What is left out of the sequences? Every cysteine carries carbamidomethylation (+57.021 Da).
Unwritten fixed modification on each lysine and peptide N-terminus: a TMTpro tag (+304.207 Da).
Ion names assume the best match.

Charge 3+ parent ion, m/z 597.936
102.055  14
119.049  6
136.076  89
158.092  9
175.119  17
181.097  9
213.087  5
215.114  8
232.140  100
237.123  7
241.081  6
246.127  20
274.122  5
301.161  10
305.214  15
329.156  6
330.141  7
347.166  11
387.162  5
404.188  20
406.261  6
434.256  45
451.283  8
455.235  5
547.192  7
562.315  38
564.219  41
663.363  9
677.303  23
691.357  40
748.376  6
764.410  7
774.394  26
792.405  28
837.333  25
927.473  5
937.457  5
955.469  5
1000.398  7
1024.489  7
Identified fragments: 175.119 is y1 +R, 232.140 is y2 +G, 347.166 is y3 +N[Deamidated], 404.188 is y4 +G, 564.219 is y5 +C, 677.303 is y6 +I, 837.333 is y7 +C, 1000.398 is y8 +Y, 434.256 is b1 +E, 562.315 is b2 +Q, 691.357 is b3 +E, 792.405 is b4 +T, 955.469 is b5 +Y, 158.092 is y1-NH3, 215.114 is y2-NH3, 329.156 is y3-H2O, 330.141 is y3-NH3, 387.162 is y4-NH3, 547.192 is y5-NH3, 774.394 is b4-H2O, 937.457 is b5-H2O, 406.261 is a1, 663.363 is a3, 764.410 is a4, 927.473 is a5, 246.127 is int(CI-CO), 274.122 is int(CI), 102.055 is imm. E, 136.076 is imm. Y, 305.214 is intact tag
Likeliest peptide: EQETYCICGN[Deamidated]GR
Confidence: 0.99
Modified residues: deamidation on N10
Monoisotopic mass: 1790.7888 Da
Explained intensity: 90%
Cleavages seen: 11 of 11
Protein: Alpha-2-macroglobulin (A2M, Q7SIH1)
Protein positions: 843-854
Measured neutral mass: 1790.786 Da

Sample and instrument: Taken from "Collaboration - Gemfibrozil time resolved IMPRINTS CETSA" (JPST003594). The origin of the sample is Homo sapiens. For digestion, trypsin was used. Run on Q Exactive, fragmented with HCD.